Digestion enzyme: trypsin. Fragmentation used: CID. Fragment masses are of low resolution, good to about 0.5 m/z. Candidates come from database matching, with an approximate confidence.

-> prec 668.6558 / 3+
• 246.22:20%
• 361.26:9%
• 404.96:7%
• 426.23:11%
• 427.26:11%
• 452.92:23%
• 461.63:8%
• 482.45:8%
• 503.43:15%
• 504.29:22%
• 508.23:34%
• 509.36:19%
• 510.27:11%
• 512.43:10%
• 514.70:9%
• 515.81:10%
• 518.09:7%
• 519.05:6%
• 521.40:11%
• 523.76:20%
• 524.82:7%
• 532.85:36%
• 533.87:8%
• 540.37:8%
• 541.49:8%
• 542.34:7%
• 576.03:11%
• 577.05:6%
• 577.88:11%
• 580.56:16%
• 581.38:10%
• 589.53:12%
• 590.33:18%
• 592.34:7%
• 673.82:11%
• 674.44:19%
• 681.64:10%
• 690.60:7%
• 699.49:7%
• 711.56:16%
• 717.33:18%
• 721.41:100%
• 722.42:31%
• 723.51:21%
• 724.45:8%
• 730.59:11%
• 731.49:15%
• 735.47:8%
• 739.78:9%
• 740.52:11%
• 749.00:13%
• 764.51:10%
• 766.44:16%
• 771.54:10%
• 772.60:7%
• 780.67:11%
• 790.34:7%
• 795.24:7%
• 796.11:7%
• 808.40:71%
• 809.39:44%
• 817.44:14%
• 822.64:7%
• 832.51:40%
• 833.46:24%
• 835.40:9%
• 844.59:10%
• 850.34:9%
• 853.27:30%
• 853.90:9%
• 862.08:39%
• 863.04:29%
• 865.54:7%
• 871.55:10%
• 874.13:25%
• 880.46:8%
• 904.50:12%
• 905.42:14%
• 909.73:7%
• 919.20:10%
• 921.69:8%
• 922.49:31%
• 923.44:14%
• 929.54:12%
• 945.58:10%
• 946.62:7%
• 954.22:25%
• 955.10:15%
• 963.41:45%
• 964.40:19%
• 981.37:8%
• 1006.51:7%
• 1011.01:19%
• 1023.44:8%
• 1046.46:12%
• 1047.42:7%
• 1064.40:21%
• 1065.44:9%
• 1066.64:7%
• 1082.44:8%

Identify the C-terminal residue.
Lysine [K].

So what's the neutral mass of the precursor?
Subtract 1.00728 from the m/z and multiply the result by 3: 2002.946 Da.

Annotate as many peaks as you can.
| m/z | ion |
|---|---|
| 246.22 | y2 |
| 361.26 | y3 |
| 508.23 | y4 |
| 721.41 | y7 |
| 808.40 | y8 |
| 922.49 | y9 |
| 1023.44 | y10 |
| 512.43 | y10^2 |
| 577.88 | y11^2 |
| 817.44 | y15^2 |
| 874.13 | y16^2 |
| 735.47 | b6 |
| 850.34 | b7 |
| 981.37 | b8 |
| 1082.44 | b9 |
| 699.49 | b13^2 |
| 749.00 | b14^2 |
| 822.64 | b15^2 |
| 790.34 | y8-H2O |
| 1006.51 | y10-NH3 |
| 832.51 | b7-H2O |
| 963.41 | b8-H2O |
| 532.85 | b9-H2O^2 |
| 722.42 | y7 M+1 |
| 809.39 | y8 M+1 |
| 833.46 | b7-H2O M+1 |
| 923.44 | y9 M+1 |

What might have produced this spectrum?
1) EQLNHIDMTNSGGVFDVK, probability 99%